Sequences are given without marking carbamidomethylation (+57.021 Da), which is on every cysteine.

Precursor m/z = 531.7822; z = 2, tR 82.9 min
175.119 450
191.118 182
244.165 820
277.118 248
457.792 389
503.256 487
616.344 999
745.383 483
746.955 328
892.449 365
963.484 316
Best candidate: VAFEIAQER 0.99
Mods: none
Elemental formula: C47H75N13O15
Bond coverage: 6 of 8
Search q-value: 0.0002
Measured neutral mass: 1061.550 Da
Order taken from the database: A6-E8
Identified fragments:
175.119 450 y1
191.118 182 ?
244.165 820 ?
277.118 248 FE internal
457.792 389 ?
503.256 487 y4
616.344 999 y5
745.383 483 y6
746.955 328 ?
892.449 365 y7
963.484 316 y8

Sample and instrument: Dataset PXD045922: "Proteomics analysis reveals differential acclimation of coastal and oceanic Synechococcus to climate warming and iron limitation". Cells filtered onto 0.2 µm filters, proteins extracted in HEPES buffer and digested with trypsin on magnetic beads; nano reverse-phase C18 LC with 220 min gradient on Q Exactive, data-dependent top-15 MS/MS; spectral counting. Sample details: organism: Synechococcus sp; material: cells; medium: Aquil synthetic seawater. Cleaved with trypsin. For these measurements the instrument was Q Exactive.